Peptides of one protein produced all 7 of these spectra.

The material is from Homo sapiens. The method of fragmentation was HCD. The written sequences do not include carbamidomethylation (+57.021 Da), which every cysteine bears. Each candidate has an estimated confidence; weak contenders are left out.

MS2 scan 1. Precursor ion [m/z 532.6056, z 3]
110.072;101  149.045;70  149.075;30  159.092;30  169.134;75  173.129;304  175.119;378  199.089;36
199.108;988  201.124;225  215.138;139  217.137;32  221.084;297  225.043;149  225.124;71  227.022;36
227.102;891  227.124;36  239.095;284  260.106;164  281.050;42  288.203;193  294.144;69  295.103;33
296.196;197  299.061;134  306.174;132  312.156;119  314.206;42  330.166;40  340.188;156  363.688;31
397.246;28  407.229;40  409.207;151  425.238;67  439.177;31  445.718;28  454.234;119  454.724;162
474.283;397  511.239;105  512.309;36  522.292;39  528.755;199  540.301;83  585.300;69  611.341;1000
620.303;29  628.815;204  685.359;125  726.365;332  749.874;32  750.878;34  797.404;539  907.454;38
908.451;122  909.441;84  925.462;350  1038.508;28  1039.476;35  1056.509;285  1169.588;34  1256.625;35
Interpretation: PELSLMQADHWLR (firm)
Marked peaks:
110.072;101(imm. H)  149.045;70(?)  149.075;30(?)  159.092;30(imm. W)  169.134;75(?)  173.129;304(internal LS-CO)  175.119;378(y1)  199.089;36(?)
199.108;988(a2)  201.124;225(internal LS)  215.138;139(?)  217.137;32(?)  221.084;297(?)  225.043;149(?)  225.124;71(?)  227.022;36(?)
227.102;891(b2)  227.124;36(?)  239.095;284(?)  260.106;164(internal MQ)  281.050;42(?)  288.203;193(y2)  294.144;69(?)  295.103;33(?)
296.196;197(internal LSL-H2O)  299.061;134(?)  306.174;132(y4++)  312.156;119(internal ELS-H2O)  314.206;42(internal LSL)  330.166;40(internal ELS)  340.188;156(b3)  363.688;31(y5++)
397.246;28(?)  407.229;40(?)  409.207;151(b4-H2O)  425.238;67(?)  439.177;31(?)  445.718;28(?)  454.234;119(y7-H2O++)  454.724;162(y7-NH3++)
474.283;397(y3)  511.239;105(?)  512.309;36(a5)  522.292;39(b5-H2O)  528.755;199(y8++)  540.301;83(b5)  585.300;69(y9++)  611.341;1000(y4)
620.303;29(y10-NH3++)  628.815;204(y10++)  685.359;125(y11++)  726.365;332(y5)  749.874;32(y12++)  750.878;34(?)  797.404;539(y6)  907.454;38(y7-H2O)
908.451;122(?)  909.441;84(?)  925.462;350(y7)  1038.508;28(?)  1039.476;35(y8-NH3)  1056.509;285(y8)  1169.588;34(y9)  1256.625;35(y10)

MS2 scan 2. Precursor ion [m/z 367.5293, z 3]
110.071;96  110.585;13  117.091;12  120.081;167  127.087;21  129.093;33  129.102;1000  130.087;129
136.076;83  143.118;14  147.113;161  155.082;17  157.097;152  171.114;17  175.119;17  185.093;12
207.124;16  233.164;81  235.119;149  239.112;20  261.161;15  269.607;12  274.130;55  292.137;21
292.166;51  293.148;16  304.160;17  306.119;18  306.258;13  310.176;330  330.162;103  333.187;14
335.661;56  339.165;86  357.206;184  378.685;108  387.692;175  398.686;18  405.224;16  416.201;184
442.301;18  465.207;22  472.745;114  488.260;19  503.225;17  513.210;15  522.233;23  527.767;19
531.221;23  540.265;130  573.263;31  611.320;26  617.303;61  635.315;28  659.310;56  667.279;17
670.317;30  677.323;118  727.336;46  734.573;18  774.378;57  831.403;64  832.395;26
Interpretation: GVLGPHTEYK (firm)
Marked peaks:
110.071;96(imm. H)  110.585;13(?)  117.091;12(?)  120.081;167(?)  127.087;21(internal GP-CO)  129.093;33(?)  129.102;1000(a2)  130.087;129(y1-NH3)
136.076;83(imm. Y)  143.118;14(internal LG-CO)  147.113;161(y1)  155.082;17(internal GP)  157.097;152(b2)  171.114;17(internal LG)  175.119;17(?)  185.093;12(?)
207.124;16(internal PH-CO)  233.164;81(?)  235.119;149(internal PH)  239.112;20(internal HT)  261.161;15(?)  269.607;12(?)  274.130;55(?)  292.137;21(?)
292.166;51(y2-H2O)  293.148;16(y2-NH3)  304.160;17(?)  306.119;18(?)  306.258;13(?)  310.176;330(y2)  330.162;103(y5-H2O++)  333.187;14(?)
335.661;56(?)  339.165;86(y5++)  357.206;184(?)  378.685;108(y6-H2O++)  387.692;175(y6++)  398.686;18(?)  405.224;16(internal LGPH)  416.201;184(y7++)
442.301;18(?)  465.207;22(internal PHTE)  472.745;114(y8++)  488.260;19(?)  503.225;17(?)  513.210;15(?)  522.233;23(?)  527.767;19(?)
531.221;23(internal HTEY)  540.265;130(y4)  573.263;31(?)  611.320;26(?)  617.303;61(?)  635.315;28(?)  659.310;56(y5-H2O)  667.279;17(?)
670.317;30(?)  677.323;118(y5)  727.336;46(?)  734.573;18(?)  774.378;57(y6)  831.403;64(y7)  832.395;26(?)

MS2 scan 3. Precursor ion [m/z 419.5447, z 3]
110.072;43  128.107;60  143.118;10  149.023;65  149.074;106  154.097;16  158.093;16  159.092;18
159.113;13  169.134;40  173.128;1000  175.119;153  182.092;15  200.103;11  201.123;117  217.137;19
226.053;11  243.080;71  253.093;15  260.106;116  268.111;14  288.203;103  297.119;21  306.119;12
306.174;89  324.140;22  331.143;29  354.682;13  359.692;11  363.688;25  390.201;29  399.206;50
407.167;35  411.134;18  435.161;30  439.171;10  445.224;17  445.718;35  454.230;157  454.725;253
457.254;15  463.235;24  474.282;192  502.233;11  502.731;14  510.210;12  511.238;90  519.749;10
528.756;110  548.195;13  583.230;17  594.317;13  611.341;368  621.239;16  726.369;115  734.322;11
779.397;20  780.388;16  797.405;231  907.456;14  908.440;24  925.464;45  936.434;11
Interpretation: SLMQADHWLR (firm)
Marked peaks:
110.072;43(imm. H)  128.107;60(?)  143.118;10(?)  149.023;65(?)  149.074;106(?)  154.097;16(?)  158.093;16(y1-NH3)  159.092;18(imm. W)
159.113;13(?)  169.134;40(?)  173.128;1000(a2)  175.119;153(y1)  182.092;15(?)  200.103;11(internal QA)  201.123;117(b2)  217.137;19(?)
226.053;11(?)  243.080;71(?)  253.093;15(internal DH)  260.106;116(internal MQ)  268.111;14(?)  288.203;103(y2)  297.119;21(?)  306.119;12(?)
306.174;89(y4++)  324.140;22(?)  331.143;29(internal MQA)  354.682;13(y5-H2O++)  359.692;11(?)  363.688;25(y5++)  390.201;29(y6-H2O++)  399.206;50(y6++)
407.167;35(?)  411.134;18(?)  435.161;30(?)  439.171;10(internal DHW)  445.224;17(?)  445.718;35(?)  454.230;157(y7-H2O++)  454.725;253(y7-NH3++)
457.254;15(y3-NH3)  463.235;24(y7++)  474.282;192(y3)  502.233;11(?)  502.731;14(?)  510.210;12(internal ADHW)  511.238;90(?)  519.749;10(y8-H2O++)
528.756;110(y8++)  548.195;13(?)  583.230;17(?)  594.317;13(y4-NH3)  611.341;368(y4)  621.239;16(?)  726.369;115(y5)  734.322;11(?)
779.397;20(y6-H2O)  780.388;16(?)  797.405;231(y6)  907.456;14(y7-H2O)  908.440;24(y7-NH3)  925.464;45(y7)  936.434;11(?)

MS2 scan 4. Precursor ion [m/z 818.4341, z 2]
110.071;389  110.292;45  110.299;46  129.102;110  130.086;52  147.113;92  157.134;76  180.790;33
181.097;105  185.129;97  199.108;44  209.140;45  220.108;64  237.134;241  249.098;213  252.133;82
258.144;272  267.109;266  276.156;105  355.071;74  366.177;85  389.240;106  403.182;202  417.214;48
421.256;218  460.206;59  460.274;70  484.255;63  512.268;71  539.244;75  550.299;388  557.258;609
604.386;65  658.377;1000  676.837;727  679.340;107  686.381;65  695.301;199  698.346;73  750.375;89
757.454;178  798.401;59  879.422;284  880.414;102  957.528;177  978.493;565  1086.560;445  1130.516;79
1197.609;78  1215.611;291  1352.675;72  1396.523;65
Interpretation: ALVHEEAEVPTALEK (firm)
Marked peaks:
110.071;389(imm. H)  110.292;45(?)  110.299;46(?)  129.102;110(y1-H2O)  130.086;52(y1-NH3)  147.113;92(y1)  157.134;76(a2)  180.790;33(?)
181.097;105(internal PT-H2O)  185.129;97(b2)  199.108;44(internal PT)  209.140;45(internal VH-CO)  220.108;64(?)  237.134;241(internal VH)  249.098;213(internal HE-H2O)  252.133;82(?)
258.144;272(y2-H2O)  267.109;266(internal HE)  276.156;105(y2)  355.071;74(?)  366.177;85(internal VHE)  389.240;106(y3)  403.182;202(?)  417.214;48(?)
421.256;218(b4)  460.206;59(?)  460.274;70(y4)  484.255;63(?)  512.268;71(internal PTALE)  539.244;75(?)  550.299;388(b5)  557.258;609(?)
604.386;65(?)  658.377;1000(y6)  676.837;727(y12++)  679.340;107(b6)  686.381;65(?)  695.301;199(?)  698.346;73(?)  750.375;89(b7)
757.454;178(y7)  798.401;59(?)  879.422;284(b8)  880.414;102(?)  957.528;177(y9)  978.493;565(b9)  1086.560;445(y10)  1130.516;79(?)
1197.609;78(y11-H2O)  1215.611;291(y11)  1352.675;72(y12)  1396.523;65(?)

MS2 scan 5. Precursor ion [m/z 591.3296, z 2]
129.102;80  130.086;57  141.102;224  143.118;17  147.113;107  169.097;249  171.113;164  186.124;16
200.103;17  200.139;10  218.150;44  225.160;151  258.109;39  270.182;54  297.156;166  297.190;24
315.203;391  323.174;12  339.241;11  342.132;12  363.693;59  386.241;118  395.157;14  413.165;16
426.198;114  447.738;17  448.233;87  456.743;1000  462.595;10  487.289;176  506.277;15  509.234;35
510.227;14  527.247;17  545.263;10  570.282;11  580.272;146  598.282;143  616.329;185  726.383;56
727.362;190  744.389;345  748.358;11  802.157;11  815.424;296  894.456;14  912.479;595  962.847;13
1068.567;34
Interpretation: LGVPAQETAPAK (firm)
Marked peaks:
129.102;80(y1-H2O)  130.086;57(y1-NH3)  141.102;224(internal PA-CO)  143.118;17(a2)  147.113;107(y1)  169.097;249(internal PA)  171.113;164(b2)  186.124;16(?)
200.103;17(internal AQ)  200.139;10(y2-H2O)  218.150;44(y2)  225.160;151(?)  258.109;39(internal QE)  270.182;54(b3)  297.156;166(internal PAQ)  297.190;24(y3-H2O)
315.203;391(y3)  323.174;12(?)  339.241;11(?)  342.132;12(?)  363.693;59(y7-H2O++)  386.241;118(y4)  395.157;14(?)  413.165;16(?)
426.198;114(internal PAQE)  447.738;17(y9-H2O++)  448.233;87(y9-NH3++)  456.743;1000(y9++)  462.595;10(?)  487.289;176(y5)  506.277;15(y10++)  509.234;35(?)
510.227;14(?)  527.247;17(internal PAQET)  545.263;10(?)  570.282;11(?)  580.272;146(?)  598.282;143(internal PAQETA)  616.329;185(y6)  726.383;56(y7-H2O)
727.362;190(y7-NH3)  744.389;345(y7)  748.358;11(?)  802.157;11(?)  815.424;296(y8)  894.456;14(?)  912.479;595(y9)  962.847;13(?)
1068.567;34(y11)

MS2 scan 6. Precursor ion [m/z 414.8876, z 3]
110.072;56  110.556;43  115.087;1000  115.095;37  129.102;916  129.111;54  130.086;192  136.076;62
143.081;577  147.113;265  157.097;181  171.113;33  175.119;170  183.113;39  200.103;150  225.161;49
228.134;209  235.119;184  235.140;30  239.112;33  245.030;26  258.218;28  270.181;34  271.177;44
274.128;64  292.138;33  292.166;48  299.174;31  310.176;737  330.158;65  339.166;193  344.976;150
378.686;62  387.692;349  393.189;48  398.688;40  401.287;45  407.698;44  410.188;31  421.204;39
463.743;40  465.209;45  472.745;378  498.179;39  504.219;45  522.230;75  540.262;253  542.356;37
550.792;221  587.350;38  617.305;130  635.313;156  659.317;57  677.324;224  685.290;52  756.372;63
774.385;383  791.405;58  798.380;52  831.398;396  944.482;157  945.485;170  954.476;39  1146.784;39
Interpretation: AAGVLGPHTEYK (firm)
Marked peaks:
110.072;56(imm. H)  110.556;43(?)  115.087;1000(a2)  115.095;37(?)  129.102;916(y1-H2O)  129.111;54(?)  130.086;192(y1-NH3)  136.076;62(imm. Y)
143.081;577(b2)  147.113;265(y1)  157.097;181(internal GV)  171.113;33(internal LG)  175.119;170(?)  183.113;39(?)  200.103;150(b3)  225.161;49(?)
228.134;209(internal AGV)  235.119;184(internal PH)  235.140;30(?)  239.112;33(internal HT)  245.030;26(?)  258.218;28(?)  270.181;34(internal GVL)  271.177;44(a4)
274.128;64(?)  292.138;33(internal GPH)  292.166;48(y2-H2O)  299.174;31(b4)  310.176;737(y2)  330.158;65(y5-H2O++)  339.166;193(y5++)  344.976;150(?)
378.686;62(y6-H2O++)  387.692;349(y6++)  393.189;48(internal GPHT)  398.688;40(?)  401.287;45(?)  407.698;44(?)  410.188;31(?)  421.204;39(y3-H2O)
463.743;40(y8-H2O++)  465.209;45(internal PHTE)  472.745;378(y8++)  498.179;39(?)  504.219;45(?)  522.230;75(?)  540.262;253(y4)  542.356;37(?)
550.792;221(y10++)  587.350;38(?)  617.305;130(?)  635.313;156(?)  659.317;57(y5-H2O)  677.324;224(y5)  685.290;52(?)  756.372;63(y6-H2O)
774.385;383(y6)  791.405;58(?)  798.380;52(?)  831.398;396(y7)  944.482;157(y8)  945.485;170(y8 M+1)  954.476;39(?)  1146.784;39(?)

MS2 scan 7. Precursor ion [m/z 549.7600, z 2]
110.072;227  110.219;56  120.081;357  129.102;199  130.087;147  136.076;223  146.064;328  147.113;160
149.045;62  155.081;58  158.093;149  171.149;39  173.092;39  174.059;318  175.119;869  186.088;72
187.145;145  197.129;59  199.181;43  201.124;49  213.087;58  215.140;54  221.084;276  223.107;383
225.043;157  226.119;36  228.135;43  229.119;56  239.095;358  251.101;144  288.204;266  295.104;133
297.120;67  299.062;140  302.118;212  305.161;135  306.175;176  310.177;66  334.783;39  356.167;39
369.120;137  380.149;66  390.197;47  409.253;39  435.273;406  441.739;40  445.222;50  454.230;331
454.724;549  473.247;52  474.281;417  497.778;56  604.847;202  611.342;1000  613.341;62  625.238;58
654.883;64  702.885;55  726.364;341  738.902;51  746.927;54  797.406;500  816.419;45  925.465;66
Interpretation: [Acetyl]-MQADHWLR (firm)
Marked peaks:
110.072;227(imm. H)  110.219;56(?)  120.081;357(?)  129.102;199(?)  130.087;147(?)  136.076;223(?)  146.064;328(a1)  147.113;160(?)
149.045;62(?)  155.081;58(?)  158.093;149(y1-NH3)  171.149;39(?)  173.092;39(?)  174.059;318(b1)  175.119;869(y1)  186.088;72(?)
187.145;145(?)  197.129;59(?)  199.181;43(?)  201.124;49(?)  213.087;58(?)  215.140;54(?)  221.084;276(?)  223.107;383(?)
225.043;157(?)  226.119;36(?)  228.135;43(?)  229.119;56(?)  239.095;358(?)  251.101;144(?)  288.204;266(y2)  295.104;133(?)
297.120;67(?)  299.062;140(?)  302.118;212(b2)  305.161;135(?)  306.175;176(y4++)  310.177;66(?)  334.783;39(?)  356.167;39(?)
369.120;137(?)  380.149;66(?)  390.197;47(y6-H2O++)  409.253;39(?)  435.273;406(?)  441.739;40(?)  445.222;50(?)  454.230;331(y7-H2O++)
454.724;549(y7-NH3++)  473.247;52(?)  474.281;417(y3)  497.778;56(?)  604.847;202(?)  611.342;1000(y4)  613.341;62(?)  625.238;58(b5)
654.883;64(?)  702.885;55(?)  726.364;341(y5)  738.902;51(?)  746.927;54(?)  797.406;500(y6)  816.419;45(?)  925.465;66(y7)

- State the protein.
  Thiamine-triphosphatase (THTPA, Q9BU02).

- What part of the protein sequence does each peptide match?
  PELSLMQADHWLR (43-55), SLMQADHWLR (46-55), MQADHWLR (48-55), AAGVLGPHTEYK (69-80), GVLGPHTEYK (71-80), ALVHEEAEVPTALEK (160-174), LGVPAQETAPAK (182-193).

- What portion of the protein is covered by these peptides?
  Coverage = 52/230 residues = 23%.